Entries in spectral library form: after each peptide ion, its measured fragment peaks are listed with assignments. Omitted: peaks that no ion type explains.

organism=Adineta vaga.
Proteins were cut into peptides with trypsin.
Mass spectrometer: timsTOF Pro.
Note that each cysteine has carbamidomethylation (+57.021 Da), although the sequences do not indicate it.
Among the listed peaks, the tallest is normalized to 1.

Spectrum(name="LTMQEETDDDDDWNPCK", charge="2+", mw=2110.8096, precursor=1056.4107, msms=[(307.143,0.136,"y2"),(404.196,1.000,"y3"),(474.237,0.159,"b4"),(518.239,0.502,"y4"),(603.279,0.545,"b5"),(704.331,0.136,"a6"),(715.305,0.110,"b6-NH3"),(732.315,0.322,"b6"),(819.349,0.129,"y6"),(874.816,0.142,"y14-H2O++"),(948.399,0.109,"b8"),(949.344,0.216,"y15++"),(949.848,0.301,"y15++ isotope"),(999.874,0.239,"y16++"),(1047.408,0.392,"p-H2O++"),(1164.411,0.108,"y9"),(1279.450,0.112,"y10"),(1380.480,0.242,"y11")])
Confidence: confident, 99%

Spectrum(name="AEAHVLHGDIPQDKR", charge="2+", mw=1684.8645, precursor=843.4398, msms=[(303.215,0.531,"y2"),(409.181,0.390,"b4"),(480.256,0.323,"a5"),(508.255,1.000,"b5"),(621.336,0.929,"b6"),(643.356,0.280,"y5"),(707.884,0.151,"y12++"),(730.399,0.233,"a7"),(743.393,0.154,"y13++"),(743.897,0.266,"y13++ isotope"),(756.438,0.386,"y6"),(758.396,0.327,"b7"),(834.432,0.205,"p-H2O++"),(928.489,0.316,"y8"),(930.446,0.197,"b9"),(1043.534,0.137,"b10"),(1044.534,0.174,"b10 isotope"),(1065.549,0.473,"y9"),(1178.629,0.393,"y10")])
Confidence: confident, 99%

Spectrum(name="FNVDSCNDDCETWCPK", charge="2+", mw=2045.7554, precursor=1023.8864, msms=[(244.167,0.093,"y2"),(262.116,0.305,"b2"),(361.187,0.166,"b3"),(404.197,1.000,"y3"),(476.213,0.589,"b4"),(545.237,0.107,"b5-H2O"),(563.253,0.120,"b5"),(590.275,0.281,"y4"),(691.325,0.447,"y5"),(723.279,0.171,"b6"),(820.298,0.088,"b7-NH3"),(820.369,0.241,"y6"),(837.326,0.084,"b7"),(893.329,0.219,"y14++"),(893.835,0.272,"y14++ isotope"),(950.353,0.211,"y15++"),(952.349,0.078,"b8"),(980.392,0.072,"y7"),(981.398,0.079,"y7 isotope"),(1014.875,0.100,"p-H2O++"),(1015.376,0.431,"p-NH3++"),(1095.422,0.322,"y8"),(1210.436,0.053,"y9"),(1686.561,0.056,"y13")])
Confidence: confident, 99%

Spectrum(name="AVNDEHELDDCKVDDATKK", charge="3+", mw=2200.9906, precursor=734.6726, msms=[(400.187,0.158,"b4"),(447.294,0.435,"y4"),(532.776,0.775,"y9++"),(562.318,0.164,"y5"),(590.288,0.390,"y10++"),(590.792,0.481,"y10++ isotope"),(647.806,0.368,"y11++"),(666.288,0.264,"b6"),(677.350,0.690,"y6"),(677.973,0.903,"y17+++"),(710.995,0.485,"y18+++"),(713.795,0.248,"b12++"),(728.667,1.000,"p-H2O+++"),(763.332,0.187,"b13++"),(776.419,0.825,"y7"),(795.331,0.217,"b7"),(820.847,0.176,"b14++"),(821.347,0.221,"b14++ isotope"),(837.395,0.333,"y14++"),(878.364,0.227,"b15++"),(959.424,0.225,"y16++"),(959.931,0.303,"y16++ isotope"),(960.428,0.405,"y16++ 2nd isotope"),(1016.451,0.926,"y17++"),(1023.439,0.382,"b9"),(1138.464,0.367,"b10")])
Confidence: confident, 99%

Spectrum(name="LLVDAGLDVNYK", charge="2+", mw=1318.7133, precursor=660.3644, msms=[(227.176,0.124,"b2"),(286.137,0.069,"internal-VDA"),(357.177,0.047,"internal-DAGL"),(407.192,0.039,"y3-NH3"),(424.220,0.202,"y3"),(441.265,0.061,"b4"),(523.287,0.297,"y4"),(547.280,0.044,"y10++"),(569.331,0.126,"b6"),(638.312,0.369,"y5"),(751.397,0.139,"y6"),(797.443,0.055,"b8"),(808.420,0.653,"y7"),(862.429,0.068,"y8-NH3"),(879.457,0.491,"y8"),(994.485,1.000,"y9"),(1093.555,0.731,"y10"),(1206.634,0.059,"y11")])
Confidence: confident, 99%

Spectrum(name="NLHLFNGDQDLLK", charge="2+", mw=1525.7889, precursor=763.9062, msms=[(347.184,0.220,"b3-H2O"),(365.195,0.843,"b3"),(461.251,0.102,"b4-NH3"),(478.278,0.412,"b4"),(577.770,0.231,"b10++"),(616.367,0.392,"y5"),(625.347,0.280,"b5"),(650.342,1.000,"y11++"),(739.391,0.134,"b6"),(754.901,0.255,"p-H2O++"),(755.397,0.348,"p-NH3++"),(788.414,0.136,"y7"),(902.462,0.525,"y8"),(911.438,0.216,"b8"),(1049.521,0.927,"y9"),(1154.518,0.143,"b10"),(1162.606,0.465,"y10")])
Confidence: confident, 99%